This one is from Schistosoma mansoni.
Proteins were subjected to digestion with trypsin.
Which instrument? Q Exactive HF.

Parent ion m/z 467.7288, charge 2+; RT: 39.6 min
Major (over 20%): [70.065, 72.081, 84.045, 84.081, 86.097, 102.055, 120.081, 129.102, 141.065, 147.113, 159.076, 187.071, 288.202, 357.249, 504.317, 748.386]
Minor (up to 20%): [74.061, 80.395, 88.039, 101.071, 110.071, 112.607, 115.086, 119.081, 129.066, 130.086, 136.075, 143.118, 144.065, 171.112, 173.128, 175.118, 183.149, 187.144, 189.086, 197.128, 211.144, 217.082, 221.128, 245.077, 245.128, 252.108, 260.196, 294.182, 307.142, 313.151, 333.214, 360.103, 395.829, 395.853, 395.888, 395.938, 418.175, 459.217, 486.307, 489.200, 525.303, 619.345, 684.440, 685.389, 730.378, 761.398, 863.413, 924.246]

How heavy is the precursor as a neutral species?
A neutral mass of 933.443 Da follows from (m/z − 1.00728) × 2.

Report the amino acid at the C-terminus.
Lysine, K.

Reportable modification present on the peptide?
The answer is no.

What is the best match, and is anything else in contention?
#1 ADEDFPIK (confident)

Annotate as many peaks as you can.
Imm-P at 70.065; Imm-E-H2O at 84.045; Imm-K-NH3 at 84.081; Imm-L/I at 86.097; Imm-D at 88.039; Imm-E at 102.055; Imm-F at 120.081; y1-H2O at 129.102; y1-NH3 at 130.086; y1 at 147.113; a2 at 159.076; internal PI-CO at 183.149; b2 at 187.071; internal PI at 211.144; internal DE-CO at 217.082; internal DE at 245.077; internal FP at 245.128; y2 at 260.196; y3 at 357.249; internal DED at 360.103; precursor-NH3²⁺ at 459.217; y4-H2O at 486.307; internal EDFP at 489.200; y4 at 504.317; y5 at 619.345; y6-H2O at 730.378; y6 at 748.386; y7 at 863.413

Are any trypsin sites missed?
None present.

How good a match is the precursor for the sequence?
The calculated m/z is 467.7295, so the error is -1.4 ppm.